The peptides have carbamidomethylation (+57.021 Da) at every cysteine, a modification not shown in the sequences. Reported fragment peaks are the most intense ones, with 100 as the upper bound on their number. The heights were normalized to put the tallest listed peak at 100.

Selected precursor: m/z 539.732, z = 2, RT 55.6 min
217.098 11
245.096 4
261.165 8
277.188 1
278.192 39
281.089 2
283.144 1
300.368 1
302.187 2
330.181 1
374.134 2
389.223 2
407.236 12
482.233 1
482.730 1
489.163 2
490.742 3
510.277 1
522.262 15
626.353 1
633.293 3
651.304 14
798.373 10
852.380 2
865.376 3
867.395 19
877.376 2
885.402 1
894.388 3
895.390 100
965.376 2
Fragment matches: y2 +PR(+6.02) at 278.19, y3 +E at 407.24, y4 +D at 522.26, y5 +E at 651.30, y6 +F at 798.37, y7 +S(+79.97) at 965.38, b2 +IS(+79.97) at 281.09, y2-NH3 at 261.17, y3-H2O at 389.22, y5-H2O at 633.29, y7-H3PO4 at 867.40, b3-H3PO4 at 330.18, prec-H3PO4^2+ at 490.74
Best hit: IS(+79.97)FEDEPR(+6.02)
Confidence in the match: high
Molecular formula: C37[13C]6H66N11O19P
Share of listed intensity explained: 48%
Organism: Homo sapiens
Neutral mass: 1077.449 Da
Order not shown by the fragments: P7-R8

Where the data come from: This sample is of Homo sapiens origin. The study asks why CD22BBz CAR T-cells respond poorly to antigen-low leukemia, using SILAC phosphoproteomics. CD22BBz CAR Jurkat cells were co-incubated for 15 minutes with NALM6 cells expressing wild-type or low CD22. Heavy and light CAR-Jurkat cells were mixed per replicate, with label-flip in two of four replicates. Sample details: strain: Jurkat (CD22BBz CAR clone) co-incubated with NALM6; material: cells; time: 15 min co-incubation; extract: phosphopeptides (TiO2 and Fe-NTA enrichment); fraction: high pH fraction 6. enzyme=trypsin. MS/MS on Q Exactive HF-X, fragmentation by HCD.